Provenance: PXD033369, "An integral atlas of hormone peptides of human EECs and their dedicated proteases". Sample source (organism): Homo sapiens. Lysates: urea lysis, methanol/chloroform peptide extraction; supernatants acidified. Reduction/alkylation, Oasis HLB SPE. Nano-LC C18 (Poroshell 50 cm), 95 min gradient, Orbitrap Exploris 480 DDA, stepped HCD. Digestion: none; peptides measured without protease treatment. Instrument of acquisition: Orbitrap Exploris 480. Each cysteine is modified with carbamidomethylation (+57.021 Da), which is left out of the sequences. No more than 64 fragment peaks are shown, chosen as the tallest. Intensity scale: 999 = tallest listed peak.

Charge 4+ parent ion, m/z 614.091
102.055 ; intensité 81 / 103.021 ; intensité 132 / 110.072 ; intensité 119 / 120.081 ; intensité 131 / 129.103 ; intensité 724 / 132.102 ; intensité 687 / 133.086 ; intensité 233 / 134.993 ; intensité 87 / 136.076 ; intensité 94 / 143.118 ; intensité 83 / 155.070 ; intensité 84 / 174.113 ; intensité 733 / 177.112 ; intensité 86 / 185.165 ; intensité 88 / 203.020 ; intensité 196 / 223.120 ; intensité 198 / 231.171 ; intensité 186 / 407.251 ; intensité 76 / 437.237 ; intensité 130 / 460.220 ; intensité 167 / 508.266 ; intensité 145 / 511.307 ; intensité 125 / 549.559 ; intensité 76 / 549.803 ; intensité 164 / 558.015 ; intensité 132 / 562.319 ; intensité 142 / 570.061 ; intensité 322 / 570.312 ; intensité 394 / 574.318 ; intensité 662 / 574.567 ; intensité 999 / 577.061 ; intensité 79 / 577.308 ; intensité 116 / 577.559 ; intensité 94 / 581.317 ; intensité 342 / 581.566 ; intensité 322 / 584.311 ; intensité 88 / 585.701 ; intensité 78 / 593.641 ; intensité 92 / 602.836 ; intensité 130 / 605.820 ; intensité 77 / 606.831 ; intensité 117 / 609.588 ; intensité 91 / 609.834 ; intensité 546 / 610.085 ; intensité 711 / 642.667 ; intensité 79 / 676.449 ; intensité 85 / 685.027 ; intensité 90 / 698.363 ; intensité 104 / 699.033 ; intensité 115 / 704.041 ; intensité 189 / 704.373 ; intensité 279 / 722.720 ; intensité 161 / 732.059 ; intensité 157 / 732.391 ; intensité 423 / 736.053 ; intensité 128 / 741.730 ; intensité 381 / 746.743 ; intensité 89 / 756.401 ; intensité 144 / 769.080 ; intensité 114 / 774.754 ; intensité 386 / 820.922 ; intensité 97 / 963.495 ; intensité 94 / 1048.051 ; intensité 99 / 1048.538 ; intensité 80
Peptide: KSEIAHRFKDLGEEHFKGLVL [probable]
PTMs: none | Monoisotopic mass: 2452.3227 Da | Bond coverage: 9 of 20 | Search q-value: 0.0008 | Protein match: Albumin (ALB, P02769) | Location: 28-48 | Order not shown by the fragments: K1-S2, E3-D10, L11-E13, F16-K17
Explained peaks: 102.06 [imm. E]; 110.07 [imm. H]; 120.08 [imm. F]; 132.10 [y1]; 231.17 [y2]; 407.25 [y7 2+]; 606.83 [b10 2+]; 609.59 [precursor-H2O 4+]; 609.83 [precursor-NH3 4+]; 610.09 [precursor-NH3 4+ isotope]; 676.45 [y6]; 685.03 [b17 3+]; 704.04 [b18 3+]; 704.37 [b18 3+ isotope]; 741.73 [b19 3+]; 746.74 [y19 3+]; 756.40 [b13 2+]; 774.75 [b20 3+]; 820.92 [b14 2+]